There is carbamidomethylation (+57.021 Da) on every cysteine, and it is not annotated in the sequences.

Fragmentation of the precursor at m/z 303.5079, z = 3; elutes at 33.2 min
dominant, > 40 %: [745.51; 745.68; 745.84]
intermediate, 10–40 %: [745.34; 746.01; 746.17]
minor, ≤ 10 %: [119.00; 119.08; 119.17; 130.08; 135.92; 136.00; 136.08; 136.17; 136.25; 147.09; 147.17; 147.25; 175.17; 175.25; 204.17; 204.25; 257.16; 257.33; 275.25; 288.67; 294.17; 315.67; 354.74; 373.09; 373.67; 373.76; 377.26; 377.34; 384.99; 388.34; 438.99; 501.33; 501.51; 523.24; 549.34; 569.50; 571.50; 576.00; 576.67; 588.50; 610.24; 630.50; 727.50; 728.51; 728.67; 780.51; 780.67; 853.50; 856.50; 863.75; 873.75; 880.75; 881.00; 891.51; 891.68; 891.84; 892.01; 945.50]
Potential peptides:
1. YDELIKK (99%)
Chemical formula: C42H69N9O13 | Precursor error: +0.4 ppm | Matched intensity: 28% | Precursor neutral mass: 907.502 Da
Peak identities: 136.08 imm Y, 147.09 y1, 275.25 y2, 373.67 y6²⁺, 388.34 y3, 501.51 y4, 630.50 y5, 745.68 y6

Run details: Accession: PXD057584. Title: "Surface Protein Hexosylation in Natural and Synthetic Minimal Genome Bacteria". Species in the dataset: Mycoplasmoides genitalium G37 and Mycoplasma mycoides subsp. capri str. GM12. Recorded for this sample: strain: JCVI-Syn3A; material: membrane-enriched cell fraction; genotype: synthetic minimal genome; medium: SP4 medium with 3 mg/mL maltose; time: stationary phase; extract: trypsin/Lys-C digest, C18 cleanup. Digestion protease: trypsin. Source instrument: LTQ Orbitrap Velos Pro. Expect fragment mass errors of up to 0.5 m/z.